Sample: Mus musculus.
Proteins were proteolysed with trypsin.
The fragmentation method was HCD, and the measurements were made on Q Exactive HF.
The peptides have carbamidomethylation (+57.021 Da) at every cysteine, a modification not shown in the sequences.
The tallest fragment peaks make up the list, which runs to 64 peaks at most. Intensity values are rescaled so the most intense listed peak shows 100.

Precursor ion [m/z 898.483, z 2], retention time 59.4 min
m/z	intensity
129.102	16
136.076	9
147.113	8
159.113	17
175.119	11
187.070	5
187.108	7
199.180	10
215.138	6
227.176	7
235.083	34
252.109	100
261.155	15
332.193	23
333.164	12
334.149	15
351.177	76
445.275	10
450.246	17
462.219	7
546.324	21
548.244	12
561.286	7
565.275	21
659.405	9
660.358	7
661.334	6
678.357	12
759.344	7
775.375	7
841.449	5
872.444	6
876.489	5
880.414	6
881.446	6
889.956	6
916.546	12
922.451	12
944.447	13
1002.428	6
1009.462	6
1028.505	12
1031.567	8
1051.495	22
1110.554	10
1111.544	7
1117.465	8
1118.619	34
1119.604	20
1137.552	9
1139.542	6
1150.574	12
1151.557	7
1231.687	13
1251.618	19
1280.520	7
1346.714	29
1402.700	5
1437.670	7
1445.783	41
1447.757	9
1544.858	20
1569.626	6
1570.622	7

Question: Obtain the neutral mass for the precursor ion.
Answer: That works out to 1794.951 Da: (m/z − 1.00728) × 2.

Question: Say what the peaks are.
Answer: 129.102 [y_1-H2O]; 147.113 [y_1]; 187.108 [y_2-NH3]; 199.180 [int(LI-CO)]; 215.138 [int(IT)]; 227.176 [int(LI)]; 235.083 [b_2-NH3]; 252.109 [b_2]; 261.155 [y_3]; 332.193 [y_4]; 333.164 [b_3-H2O]; 334.149 [b_3-NH3]; 351.177 [b_3]; 445.275 [y_5]; 450.246 [b_4]; 546.324 [y_6]; 548.244 [b_5-NH3]; 565.275 [b_5]; 659.405 [y_7]; 661.334 [b_6-NH3]; 678.357 [b_6]; 880.414 [b_8]; 916.546 [y_10]; 1031.567 [y_11]; 1137.552 [b_11]; 1231.687 [y_13]; 1346.714 [y_14]; 1445.783 [y_15]; 1544.858 [y_16]

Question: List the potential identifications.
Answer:
1) NHVVDISDSGLITIAGGK (secure)